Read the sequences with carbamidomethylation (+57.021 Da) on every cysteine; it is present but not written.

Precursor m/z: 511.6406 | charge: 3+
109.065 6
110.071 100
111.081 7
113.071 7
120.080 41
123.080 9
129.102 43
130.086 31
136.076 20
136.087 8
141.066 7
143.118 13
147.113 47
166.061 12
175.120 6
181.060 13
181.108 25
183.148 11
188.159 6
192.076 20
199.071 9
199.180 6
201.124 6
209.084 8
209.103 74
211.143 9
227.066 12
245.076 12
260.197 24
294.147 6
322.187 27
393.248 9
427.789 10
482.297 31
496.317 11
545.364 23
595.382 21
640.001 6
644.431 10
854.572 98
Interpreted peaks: y1 +K = 147.113, y2 +L = 260.197, y5 +TAL = 545.364, y6 +V = 644.431, y8 +PL = 854.572, y8 2+ = 427.789, y9 2+ +H = 496.317, b2 +ED = 245.076, y1-H2O = 129.102, y1-NH3 = 130.086, b2-H2O = 227.066, internal-AH-CO = 181.108, internal-PL-CO = 183.148, internal-VT = 201.124, internal-AH = 209.103, internal-PL = 211.143, internal-LAH = 322.187, internal-PLVTA = 482.297, internal-PLVTAL = 595.382, imm. H = 110.071
Sequence: EDLLAHPLVTALLK (secure)
Modified residues: none
Matched intensity: 74%
Bonds covered: 7 of 13
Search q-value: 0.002
Taxon: Mytilus edulis
Neutral mass: 1531.900 Da

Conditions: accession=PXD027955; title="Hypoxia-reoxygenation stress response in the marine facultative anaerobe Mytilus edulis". The sample comes from Mytilus edulis. Experimental condition: material: digestive gland mitochondria; extract: phosphoprotein enrichment; treatment: normoxic control. Proteins were subjected to digestion with trypsin. Instrument used: Q Exactive.